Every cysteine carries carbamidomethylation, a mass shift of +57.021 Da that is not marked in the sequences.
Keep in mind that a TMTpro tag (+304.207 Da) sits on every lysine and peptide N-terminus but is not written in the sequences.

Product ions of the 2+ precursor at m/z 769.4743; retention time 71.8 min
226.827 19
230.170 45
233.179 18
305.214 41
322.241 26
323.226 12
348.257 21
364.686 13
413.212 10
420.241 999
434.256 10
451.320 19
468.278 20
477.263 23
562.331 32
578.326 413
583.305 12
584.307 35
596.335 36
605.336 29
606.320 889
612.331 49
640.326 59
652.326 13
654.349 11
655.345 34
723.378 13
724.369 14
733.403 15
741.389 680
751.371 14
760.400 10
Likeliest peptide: EIADQLLK
Reliability: 45%
Also possible: EIADQILK, probability 45%
Leucine and isoleucine cannot be told apart here.
Observed mass: 1536.934 Da
Peak assignments (best match):
  305.214 tag ion
  451.320 y1
  733.403 b4
  434.256 b1

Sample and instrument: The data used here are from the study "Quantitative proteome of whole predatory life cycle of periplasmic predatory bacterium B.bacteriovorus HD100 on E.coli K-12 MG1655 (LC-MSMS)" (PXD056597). Derived from Bdellovibrio bacteriovorus HD100. Experimental condition: strain: HD100 and K-12 MG1655; material: cell pellet; genotype: wild type; medium: Ca/HEPES buffer. Digest: trypsin. Spectrometer: Orbitrap Fusion Lumos.